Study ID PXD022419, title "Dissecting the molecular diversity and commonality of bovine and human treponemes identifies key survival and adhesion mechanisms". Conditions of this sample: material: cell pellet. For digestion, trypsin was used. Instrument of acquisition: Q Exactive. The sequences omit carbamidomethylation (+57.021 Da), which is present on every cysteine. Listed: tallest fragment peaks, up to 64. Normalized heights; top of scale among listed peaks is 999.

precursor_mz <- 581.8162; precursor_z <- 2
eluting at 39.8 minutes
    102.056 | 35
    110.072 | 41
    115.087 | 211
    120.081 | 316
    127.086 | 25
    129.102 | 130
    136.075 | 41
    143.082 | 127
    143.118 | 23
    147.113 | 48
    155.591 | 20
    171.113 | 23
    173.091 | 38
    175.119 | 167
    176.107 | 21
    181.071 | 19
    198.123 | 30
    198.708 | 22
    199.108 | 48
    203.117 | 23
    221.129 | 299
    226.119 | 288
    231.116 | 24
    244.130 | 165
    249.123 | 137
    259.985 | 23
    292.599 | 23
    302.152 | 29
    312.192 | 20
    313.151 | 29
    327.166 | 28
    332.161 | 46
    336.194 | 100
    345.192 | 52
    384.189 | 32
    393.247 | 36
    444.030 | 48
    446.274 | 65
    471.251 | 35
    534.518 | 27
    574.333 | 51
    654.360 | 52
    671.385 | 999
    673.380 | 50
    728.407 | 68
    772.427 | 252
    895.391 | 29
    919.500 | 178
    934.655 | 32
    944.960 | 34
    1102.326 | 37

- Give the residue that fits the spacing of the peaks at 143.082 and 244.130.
  gap=101.048; residue=threonine (T); residue mass=101.048

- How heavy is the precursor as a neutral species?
  Multiplying (m/z − 1.00728) by 2 gives a neutral mass of 1161.618 Da.

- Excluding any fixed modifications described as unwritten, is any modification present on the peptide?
  None to report.

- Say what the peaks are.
  a2 = 115.087, F immonium = 120.081, b2 = 143.082, TP-CO internal = 171.113, AT internal = 173.091, y1 = 175.119, TP internal = 199.108, TF-CO internal = 221.129, b3-H2O = 226.119, b3 = 244.130, TF internal = 249.123, PQS internal = 313.151, TPQ internal = 327.166, y6++ = 336.194, PQSA internal = 384.189, y4 = 446.274, y5 = 574.333, y6-NH3 = 654.360, y6 = 671.385, y7 = 772.427, y8 = 919.500

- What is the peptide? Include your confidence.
  AATFTPQSALR, secure

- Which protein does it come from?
  CoA-acylating methylmalonate-semialdehyde dehydrogenase (iolA, A0A0B7GY41, Treponema phagedenis), residues 178 to 188.